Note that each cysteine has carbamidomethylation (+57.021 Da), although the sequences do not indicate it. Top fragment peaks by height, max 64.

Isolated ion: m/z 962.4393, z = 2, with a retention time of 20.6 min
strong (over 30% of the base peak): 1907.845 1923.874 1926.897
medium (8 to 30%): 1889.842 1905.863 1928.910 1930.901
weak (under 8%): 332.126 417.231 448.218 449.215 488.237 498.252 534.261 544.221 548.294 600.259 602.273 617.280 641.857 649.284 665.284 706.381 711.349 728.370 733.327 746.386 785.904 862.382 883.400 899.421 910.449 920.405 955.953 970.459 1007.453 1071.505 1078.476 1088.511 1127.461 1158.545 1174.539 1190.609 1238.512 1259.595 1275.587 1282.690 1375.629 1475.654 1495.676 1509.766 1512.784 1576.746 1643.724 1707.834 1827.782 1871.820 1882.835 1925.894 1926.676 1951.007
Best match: VTM[Oxidation]TTDTSTSTAYMELR (prob. 90%)
Formula: C78H130N20O32S2 | Monoisotopic mass: 1922.8601 Da | Explained intensity: 20% | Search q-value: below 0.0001 | Observed mass: 1922.864 Da | Residues the ladder does not order: V1-T2, T5-D6, S10-A12, M14-R17
Labelled peaks: 449.215 is b4, 548.294 is y4, 665.284 is b6, 711.349 is y5, 862.382 is y15++, 970.459 is y8, 1071.505 is y9, 1158.545 is y10, 1259.595 is y11, 1475.654 is y13, 1576.746 is y14, 1923.874 is p

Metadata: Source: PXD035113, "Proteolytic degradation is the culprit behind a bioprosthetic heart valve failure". The sample comes from Homo sapiens. Digestion enzyme: trypsin. Acquired on maXis.